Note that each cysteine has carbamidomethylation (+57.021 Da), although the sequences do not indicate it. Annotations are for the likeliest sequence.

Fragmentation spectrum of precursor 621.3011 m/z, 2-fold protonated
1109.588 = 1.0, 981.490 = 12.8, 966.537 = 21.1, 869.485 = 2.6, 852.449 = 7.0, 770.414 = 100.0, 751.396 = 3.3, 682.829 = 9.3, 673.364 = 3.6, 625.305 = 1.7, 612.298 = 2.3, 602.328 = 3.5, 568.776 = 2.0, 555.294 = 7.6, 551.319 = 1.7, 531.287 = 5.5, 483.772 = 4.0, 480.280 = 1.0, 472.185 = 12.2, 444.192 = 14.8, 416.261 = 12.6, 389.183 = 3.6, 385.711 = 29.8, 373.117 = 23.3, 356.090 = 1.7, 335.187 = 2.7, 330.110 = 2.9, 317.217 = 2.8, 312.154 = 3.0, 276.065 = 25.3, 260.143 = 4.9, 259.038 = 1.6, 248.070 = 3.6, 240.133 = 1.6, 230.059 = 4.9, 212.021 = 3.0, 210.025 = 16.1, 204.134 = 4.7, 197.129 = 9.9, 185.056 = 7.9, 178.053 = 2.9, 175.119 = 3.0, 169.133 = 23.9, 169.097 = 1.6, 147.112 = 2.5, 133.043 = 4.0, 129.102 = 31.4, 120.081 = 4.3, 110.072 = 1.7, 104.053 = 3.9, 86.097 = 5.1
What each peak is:
86.097	imm L/I
133.043	a1
169.097	int. PA
169.133	int. PV-CO
175.119	y1
197.129	int. PV
240.133	int. PAA
248.070	a2
276.065	b2
312.154	int. DPV
373.117	b3
385.711	y8++
416.261	y4
444.192	a4
472.185	b4
483.772	y10++
531.287	y5
602.328	y6
612.298	p-H2O++
673.364	y7
770.414	y8
852.449	y9-NH3
869.485	y9
966.537	y10
Match: CDPVPAAN[Deamidated]GAIR
Posterior probability: 99%
Mods: deamidation on N8
Bonds covered: 8 of 11
Species: Homo sapiens
Neutral mass: 1240.588 Da
Residues whose order the peaks leave open: C1-D2, G9-I11

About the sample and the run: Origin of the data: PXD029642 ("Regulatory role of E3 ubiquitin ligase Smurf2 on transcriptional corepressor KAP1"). Material from Homo sapiens was analysed. Recorded for this sample: strain: HEK293T; material: cells; genotype: FLAG-KAP1 overexpression. Protease for the digest: trypsin. Instrument: Q Exactive (fragmentation by HCD).